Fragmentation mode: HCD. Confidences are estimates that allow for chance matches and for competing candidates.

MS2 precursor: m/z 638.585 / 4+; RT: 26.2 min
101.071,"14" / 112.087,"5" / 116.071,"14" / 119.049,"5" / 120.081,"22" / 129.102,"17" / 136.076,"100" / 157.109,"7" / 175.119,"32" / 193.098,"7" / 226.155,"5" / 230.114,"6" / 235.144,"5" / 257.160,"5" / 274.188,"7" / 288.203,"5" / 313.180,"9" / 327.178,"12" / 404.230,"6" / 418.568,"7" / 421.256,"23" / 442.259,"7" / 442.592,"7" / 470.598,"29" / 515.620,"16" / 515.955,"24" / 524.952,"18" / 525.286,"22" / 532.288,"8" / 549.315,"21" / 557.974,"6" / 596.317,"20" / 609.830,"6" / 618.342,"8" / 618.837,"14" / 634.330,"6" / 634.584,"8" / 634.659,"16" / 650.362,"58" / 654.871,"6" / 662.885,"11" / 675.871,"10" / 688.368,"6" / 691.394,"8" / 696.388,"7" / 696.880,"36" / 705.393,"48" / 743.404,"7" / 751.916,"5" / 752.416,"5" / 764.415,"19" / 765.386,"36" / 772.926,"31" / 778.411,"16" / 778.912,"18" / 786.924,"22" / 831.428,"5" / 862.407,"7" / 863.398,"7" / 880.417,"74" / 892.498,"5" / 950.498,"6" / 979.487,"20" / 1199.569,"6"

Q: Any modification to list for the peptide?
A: No modification to report.

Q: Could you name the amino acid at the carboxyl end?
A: Arginine, R.

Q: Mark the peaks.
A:
* 175.12 = y1
* 274.19 = y2
* 421.26 = y3
* 549.32 = y4
* 650.36 = y5
* 765.39 = y6
* 880.42 = y7
* 979.49 = y8
* 1199.57 = y10
* 327.18 = b6 2+
* 418.57 = b11 3+
* 705.39 = b13 2+
* 470.60 = b13 3+
* 786.92 = b14 2+
* 524.95 = b14 3+
* 557.97 = b15 3+
* 596.32 = b16 3+
* 634.66 = b17 3+
* 157.11 = y1-H2O
* 257.16 = y2-NH3
* 404.23 = y3-NH3
* 532.29 = y4-NH3
* 862.41 = y7-H2O
* 863.40 = y7-NH3
* 618.34 = b11-H2O 2+
* 618.84 = b11-NH3 2+
* 696.39 = b13-H2O 2+
* 696.88 = b13-NH3 2+
* 778.41 = b14-NH3 2+
* 634.33 = prec-NH3 4+
* 230.11 = int TQ
* 101.07 = immonium Q
* 112.09 = immonium R-NH3
* 120.08 = immonium F
* 136.08 = immonium Y
* 525.29 = b14 3+ isotope
* 634.58 = prec-NH3 4+ isotope
* 778.91 = b14-NH3 2+ isotope

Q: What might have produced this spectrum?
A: {"RPGRGEPRFISVGYVDDTQFVR": "secure"}

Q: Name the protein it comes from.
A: HLA class I histocompatibility antigen, B alpha chain (HLA-B, P01889), residues 38 to 59; the same sequence is also encoded elsewhere (other genes: 2).

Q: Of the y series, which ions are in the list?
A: y1, y2, y3, y4, y5, y6, y7, y8 and y10.

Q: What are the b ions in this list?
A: b6, b11, b13, b14, b15, b16 and b17.

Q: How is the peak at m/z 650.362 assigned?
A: The signal at m/z 650.362 corresponds to y5, namely the last 5 residues (TQFVR), charge 1+.